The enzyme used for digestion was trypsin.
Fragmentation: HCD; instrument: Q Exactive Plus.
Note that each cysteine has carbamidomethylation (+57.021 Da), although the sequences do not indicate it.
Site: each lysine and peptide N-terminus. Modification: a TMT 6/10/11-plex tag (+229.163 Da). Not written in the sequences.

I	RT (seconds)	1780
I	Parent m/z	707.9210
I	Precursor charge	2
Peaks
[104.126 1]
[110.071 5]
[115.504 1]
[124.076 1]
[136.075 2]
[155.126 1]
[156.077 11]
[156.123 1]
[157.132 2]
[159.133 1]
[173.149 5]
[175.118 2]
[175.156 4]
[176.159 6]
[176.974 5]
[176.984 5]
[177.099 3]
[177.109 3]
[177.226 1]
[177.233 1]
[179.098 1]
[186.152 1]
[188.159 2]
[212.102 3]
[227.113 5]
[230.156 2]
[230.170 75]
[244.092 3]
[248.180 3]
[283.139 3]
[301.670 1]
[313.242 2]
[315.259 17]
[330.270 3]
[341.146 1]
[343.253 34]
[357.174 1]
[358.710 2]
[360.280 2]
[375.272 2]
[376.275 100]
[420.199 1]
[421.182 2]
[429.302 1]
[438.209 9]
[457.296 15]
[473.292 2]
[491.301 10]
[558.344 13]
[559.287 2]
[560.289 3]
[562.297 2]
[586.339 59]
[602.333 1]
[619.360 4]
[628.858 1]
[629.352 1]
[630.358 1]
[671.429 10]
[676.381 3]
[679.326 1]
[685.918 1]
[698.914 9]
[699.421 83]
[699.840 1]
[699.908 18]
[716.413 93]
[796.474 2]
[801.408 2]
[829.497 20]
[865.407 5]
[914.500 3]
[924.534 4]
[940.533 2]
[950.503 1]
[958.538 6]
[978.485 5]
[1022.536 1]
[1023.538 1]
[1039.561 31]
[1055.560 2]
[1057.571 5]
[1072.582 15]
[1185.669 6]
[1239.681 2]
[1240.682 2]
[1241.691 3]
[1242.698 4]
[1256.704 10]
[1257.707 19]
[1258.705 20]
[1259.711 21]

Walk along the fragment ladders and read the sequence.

Precursor neutral mass is 1413.827 Da (m/z 707.9210, charge state 2+).

The y ladder begins at 19.018 (water plus a proton) and is read from the C-terminus:
y1 376.275: +357.257 = K(+229.16)
y2 491.301: +115.026 = D
y3 619.360: +128.059 = Q
y4 716.413: +97.053 = P
y5 829.497: +113.084 = L/I
y6 958.538: +129.041 = E
y7 1072.582: +114.044 = N
Delta (MH+ - last y): 342.25 = L/I with the terminal +229.16

With a proton (1.007) as the starting point, the b ladder from the N-terminus reads:
b1 343.253: +342.246 = L/I with the terminal +229.16
b2 457.296: +114.043 = N
b3 586.339: +129.043 = E
b4 699.421: +113.082 = L/I
b5 796.474: +97.053 = P
b6 924.534: +128.060 = Q
b7 1039.561: +115.027 = D
Last b ion to MH+ minus water: 357.26 = K(+229.16)

So the match is LNELPQDK, and its mass works out to 1413.823 Da. The mass differences alone cannot distinguish L from I.

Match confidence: 99%
Assigned peaks: intact tag (230.170); int. NE (244.092); a_1 (315.259); int. PQD (341.146); b_1 (343.253); int. NEL (357.174); y_4++ (358.710); y_1 (376.275); a_2 (429.302); b_2 (457.296); y_2-H2O (473.292); y_2 (491.301); a_3 (558.344); b_3 (586.339); y_3-NH3 (602.333); y_3 (619.360); a_4 (671.429); precursor-H2O++ (698.914); b_4 (699.421); y_4 (716.413); b_5 (796.474); y_5 (829.497); b_6 (924.534); y_6-H2O (940.533); y_6 (958.538); b_7-NH3 (1022.536); b_7-NH3 isotope (1023.538); b_7 (1039.561); y_7-NH3 (1055.560); y_7 (1072.582)